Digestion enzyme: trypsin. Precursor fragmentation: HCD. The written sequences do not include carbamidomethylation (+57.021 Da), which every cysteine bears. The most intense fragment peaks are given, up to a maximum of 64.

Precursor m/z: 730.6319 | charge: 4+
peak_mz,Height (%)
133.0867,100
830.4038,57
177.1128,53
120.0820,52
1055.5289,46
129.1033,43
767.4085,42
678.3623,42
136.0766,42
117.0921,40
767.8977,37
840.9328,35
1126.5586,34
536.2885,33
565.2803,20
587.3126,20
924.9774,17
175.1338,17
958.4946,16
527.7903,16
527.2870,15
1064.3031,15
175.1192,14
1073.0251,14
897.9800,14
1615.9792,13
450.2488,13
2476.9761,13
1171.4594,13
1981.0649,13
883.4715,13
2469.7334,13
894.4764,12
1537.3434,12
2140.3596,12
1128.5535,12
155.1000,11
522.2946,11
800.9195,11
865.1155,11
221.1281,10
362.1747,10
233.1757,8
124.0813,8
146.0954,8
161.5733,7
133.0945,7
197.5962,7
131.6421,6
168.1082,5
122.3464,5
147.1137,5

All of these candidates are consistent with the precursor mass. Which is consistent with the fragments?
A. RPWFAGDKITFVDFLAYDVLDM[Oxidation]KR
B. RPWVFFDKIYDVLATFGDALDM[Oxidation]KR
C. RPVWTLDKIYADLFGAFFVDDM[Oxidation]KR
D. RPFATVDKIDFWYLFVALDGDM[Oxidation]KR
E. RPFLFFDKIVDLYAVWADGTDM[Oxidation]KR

A = RPWFAGDKITFVDFLAYDVLDM[Oxidation]KR. Per candidate, the matched b and y ions number 14 for A, 4 for B, 3 for C, 3 for D and 4 for E.

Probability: 99%
Marked peaks: 175.1192 (y1), 450.2488 (y3), 565.2803 (y4), 678.3623 (y5), 1055.5289 (y8), 1126.5586 (y9), 800.9195 (y13^2), 924.9774 (y15^2), 587.3126 (b4), 830.4038 (b7), 958.4946 (b8), 536.2885 (b9^2), 767.4085 (b13^2), 840.9328 (b14^2), 527.2870 (b9-18^2), 527.7903 (b9-17^2), 362.1747 (int(FVD)), 120.0820 (imm F), 136.0766 (imm Y)